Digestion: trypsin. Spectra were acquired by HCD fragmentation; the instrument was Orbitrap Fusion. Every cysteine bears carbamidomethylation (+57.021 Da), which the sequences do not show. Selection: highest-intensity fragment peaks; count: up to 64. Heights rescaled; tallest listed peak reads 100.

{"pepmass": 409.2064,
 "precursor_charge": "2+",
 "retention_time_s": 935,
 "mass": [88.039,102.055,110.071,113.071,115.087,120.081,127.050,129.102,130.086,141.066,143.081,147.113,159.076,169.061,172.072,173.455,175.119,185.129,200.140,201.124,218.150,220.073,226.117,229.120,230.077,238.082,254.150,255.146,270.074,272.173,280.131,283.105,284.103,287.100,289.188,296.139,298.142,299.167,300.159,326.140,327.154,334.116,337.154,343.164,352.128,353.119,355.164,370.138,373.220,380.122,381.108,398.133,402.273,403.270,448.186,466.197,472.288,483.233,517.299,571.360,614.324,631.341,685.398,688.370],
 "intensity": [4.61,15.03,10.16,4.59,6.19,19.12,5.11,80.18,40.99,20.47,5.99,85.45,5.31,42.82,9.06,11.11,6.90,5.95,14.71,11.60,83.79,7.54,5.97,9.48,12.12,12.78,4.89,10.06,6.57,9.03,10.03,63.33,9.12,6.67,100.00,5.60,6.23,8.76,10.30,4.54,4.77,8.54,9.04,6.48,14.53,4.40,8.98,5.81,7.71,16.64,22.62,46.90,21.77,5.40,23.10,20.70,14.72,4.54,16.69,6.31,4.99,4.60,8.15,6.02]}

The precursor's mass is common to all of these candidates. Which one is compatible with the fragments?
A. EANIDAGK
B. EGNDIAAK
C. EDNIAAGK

Answer: B

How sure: confident
Peak assignments: y3 at 289.188; y1 at 147.113; y2 at 218.150; y1-H2O at 129.102; b3-H2O at 283.105; b4-H2O at 398.133; b2-H2O at 169.061; y1-NH3 at 130.086; y4 at 402.273; y5 at 517.299; a1 at 102.055; y2-H2O at 200.140; int ND at 230.077; y2-NH3 at 201.124; int DIA at 300.159; int DI at 229.120; int GN at 172.072; int GND at 287.100; int NDI at 343.164; int AA-CO at 115.087; y7 at 688.370; int AA at 143.081; int IA at 185.129; a2 at 159.076; y6-NH3 at 614.324; imm D at 88.039; y6 at 631.341